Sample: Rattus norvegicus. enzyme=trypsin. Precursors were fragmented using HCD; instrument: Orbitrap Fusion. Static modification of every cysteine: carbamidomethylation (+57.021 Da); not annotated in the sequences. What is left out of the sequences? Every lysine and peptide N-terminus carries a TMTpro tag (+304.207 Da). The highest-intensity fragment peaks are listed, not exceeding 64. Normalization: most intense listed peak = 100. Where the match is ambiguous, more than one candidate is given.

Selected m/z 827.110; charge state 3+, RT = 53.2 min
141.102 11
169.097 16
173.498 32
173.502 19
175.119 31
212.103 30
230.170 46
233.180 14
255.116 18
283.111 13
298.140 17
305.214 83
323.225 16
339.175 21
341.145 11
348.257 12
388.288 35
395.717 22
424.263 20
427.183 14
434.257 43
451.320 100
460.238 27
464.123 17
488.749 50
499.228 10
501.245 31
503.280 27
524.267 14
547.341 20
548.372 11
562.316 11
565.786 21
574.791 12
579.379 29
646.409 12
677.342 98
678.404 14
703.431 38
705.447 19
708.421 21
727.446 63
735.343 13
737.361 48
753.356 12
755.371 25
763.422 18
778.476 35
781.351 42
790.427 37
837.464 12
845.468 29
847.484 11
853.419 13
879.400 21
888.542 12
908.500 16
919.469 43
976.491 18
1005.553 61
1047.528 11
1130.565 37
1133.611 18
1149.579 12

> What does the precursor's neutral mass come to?
That works out to 2478.308 Da: (m/z − 1.00728) × 3.

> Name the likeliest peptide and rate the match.
- EQDLEGATVVGAPAEEQK 0.99

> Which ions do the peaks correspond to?
451.32 (y1); 677.34 (b3); 305.21 (cleaved tag); 1005.55 (y6); 434.26 (b1); 919.47 (b5); 790.43 (b4); 1130.57 (b8-H2O); 579.38 (y2); 503.28 (y6++); 708.42 (y3); 1133.61 (y8); 976.49 (b6); 298.14 (int PAE); 908.50 (y5); 427.18 (int PAEE); 837.46 (y4); 1047.53 (b7); 562.32 (b2)